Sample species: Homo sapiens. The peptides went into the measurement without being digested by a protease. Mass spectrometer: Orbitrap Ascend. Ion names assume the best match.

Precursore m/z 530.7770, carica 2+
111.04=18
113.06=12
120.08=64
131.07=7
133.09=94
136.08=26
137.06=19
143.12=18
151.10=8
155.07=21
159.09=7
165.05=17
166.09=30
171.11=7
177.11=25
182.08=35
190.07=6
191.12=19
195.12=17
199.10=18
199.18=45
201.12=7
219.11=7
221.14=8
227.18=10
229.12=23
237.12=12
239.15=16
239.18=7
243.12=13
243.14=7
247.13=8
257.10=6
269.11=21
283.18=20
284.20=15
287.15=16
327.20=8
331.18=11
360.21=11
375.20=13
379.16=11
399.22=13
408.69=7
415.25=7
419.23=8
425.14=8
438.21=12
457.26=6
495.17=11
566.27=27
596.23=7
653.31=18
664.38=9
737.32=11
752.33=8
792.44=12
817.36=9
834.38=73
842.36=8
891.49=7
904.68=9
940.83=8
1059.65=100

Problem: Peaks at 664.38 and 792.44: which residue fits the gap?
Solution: Here the gap is 128.06, a match for glutamine (Q) with its residue mass of 128.06.

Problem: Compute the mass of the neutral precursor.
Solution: 1059.539 Da, found by subtracting 1.00728 from the m/z and multiplying the difference by 2.

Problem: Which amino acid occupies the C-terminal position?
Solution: Y, that is, tyrosine.

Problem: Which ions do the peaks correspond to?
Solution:
m/z 136.08: Imm-Y
m/z 159.09: Imm-W
m/z 182.08: y1+
m/z 199.18: a2+
m/z 227.18: b2+
m/z 269.11: y2+
m/z 379.16: y3-H2O+
m/z 438.21: internal PPGW
m/z 566.27: internal PPGWQ
m/z 653.31: internal PPGWQS
m/z 664.38: b6+
m/z 737.32: y6+
m/z 792.44: b7+
m/z 817.36: y7-NH3+
m/z 834.38: y7+

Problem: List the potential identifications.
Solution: {"ILPPGWQSY": "99%"}

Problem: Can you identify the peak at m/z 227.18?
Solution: m/z 227.18 is due to b2+, that is, the first 2 residues (IL), charge 1+.

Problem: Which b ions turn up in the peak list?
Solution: b2, b6 and b7.

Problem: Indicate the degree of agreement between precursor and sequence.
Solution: Error +0.5 ppm vs. calculated m/z 530.7767.